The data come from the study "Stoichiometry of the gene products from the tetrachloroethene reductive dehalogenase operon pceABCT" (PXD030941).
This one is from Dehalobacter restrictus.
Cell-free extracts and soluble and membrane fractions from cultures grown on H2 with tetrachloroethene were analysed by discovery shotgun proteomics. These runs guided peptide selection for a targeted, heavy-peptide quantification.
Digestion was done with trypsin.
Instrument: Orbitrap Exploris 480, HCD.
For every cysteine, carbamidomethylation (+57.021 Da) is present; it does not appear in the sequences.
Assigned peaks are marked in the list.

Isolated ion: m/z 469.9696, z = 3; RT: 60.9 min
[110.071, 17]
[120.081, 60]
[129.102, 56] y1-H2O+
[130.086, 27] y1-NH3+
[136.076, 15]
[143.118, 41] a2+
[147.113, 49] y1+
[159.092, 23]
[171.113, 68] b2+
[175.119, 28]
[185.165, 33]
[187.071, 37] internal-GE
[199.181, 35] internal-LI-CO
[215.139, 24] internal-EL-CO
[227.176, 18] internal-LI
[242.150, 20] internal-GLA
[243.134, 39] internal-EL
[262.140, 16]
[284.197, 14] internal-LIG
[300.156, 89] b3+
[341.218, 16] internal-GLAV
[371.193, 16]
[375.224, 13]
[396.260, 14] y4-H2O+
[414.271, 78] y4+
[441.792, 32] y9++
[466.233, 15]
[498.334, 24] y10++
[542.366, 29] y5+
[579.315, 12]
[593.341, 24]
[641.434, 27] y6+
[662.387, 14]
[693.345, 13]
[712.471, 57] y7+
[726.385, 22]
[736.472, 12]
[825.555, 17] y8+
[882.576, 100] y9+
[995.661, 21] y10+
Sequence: LGELIGLAVKPAVK 99%
Modifications: none
Formula: C66H118N16O17
Monoisotopic mass: 1406.8861 Da
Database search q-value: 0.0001
Taxon: Dehalobacter restrictus
Neutral mass: 1406.887 Da
Residues whose order the peaks leave open: L1-G2, P11-V13